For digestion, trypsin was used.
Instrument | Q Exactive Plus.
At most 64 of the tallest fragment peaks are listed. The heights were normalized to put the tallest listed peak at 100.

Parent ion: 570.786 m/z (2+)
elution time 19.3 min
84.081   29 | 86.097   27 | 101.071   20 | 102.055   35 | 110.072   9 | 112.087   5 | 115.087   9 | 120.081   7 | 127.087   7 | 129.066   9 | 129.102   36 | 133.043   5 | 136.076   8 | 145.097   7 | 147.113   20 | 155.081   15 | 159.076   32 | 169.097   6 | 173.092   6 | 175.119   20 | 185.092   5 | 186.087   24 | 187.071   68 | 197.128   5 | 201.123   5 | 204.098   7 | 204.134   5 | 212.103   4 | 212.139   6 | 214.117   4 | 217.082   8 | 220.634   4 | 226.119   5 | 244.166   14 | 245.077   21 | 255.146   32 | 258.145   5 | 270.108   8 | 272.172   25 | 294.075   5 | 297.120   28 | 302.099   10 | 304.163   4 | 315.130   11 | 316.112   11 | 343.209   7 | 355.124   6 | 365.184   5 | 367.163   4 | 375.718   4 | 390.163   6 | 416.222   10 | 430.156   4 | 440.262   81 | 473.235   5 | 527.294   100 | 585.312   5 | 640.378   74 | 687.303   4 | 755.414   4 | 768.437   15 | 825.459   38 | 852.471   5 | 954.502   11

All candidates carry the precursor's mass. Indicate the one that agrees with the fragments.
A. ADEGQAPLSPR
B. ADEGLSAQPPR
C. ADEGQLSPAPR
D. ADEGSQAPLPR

Option C. b and y ions matched: 8 for A, 7 for B, 11 for C and 7 for D.

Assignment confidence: confident
Annotated peaks:
m/z 86.097: L/I immonium
m/z 101.071: Q immonium
m/z 102.055: E immonium
m/z 112.087: R-NH3 immonium
m/z 159.076: a2
m/z 169.097: PA internal
m/z 175.119: y1
m/z 185.092: SP internal
m/z 186.087: GQ internal
m/z 187.071: b2
m/z 201.123: LS internal
m/z 217.082: DE-CO internal
m/z 245.077: DE internal
m/z 255.146: y2-NH3
m/z 272.172: y2
m/z 297.120: EGQ-H2O internal
m/z 302.099: DEG internal
m/z 315.130: EGQ internal
m/z 316.112: b3
m/z 343.209: y3
m/z 355.124: b4-H2O
m/z 375.718: y7-H2O^2
m/z 430.156: DEGQ internal
m/z 440.262: y4
m/z 527.294: y5
m/z 640.378: y6
m/z 768.437: y7
m/z 825.459: y8
m/z 954.502: y9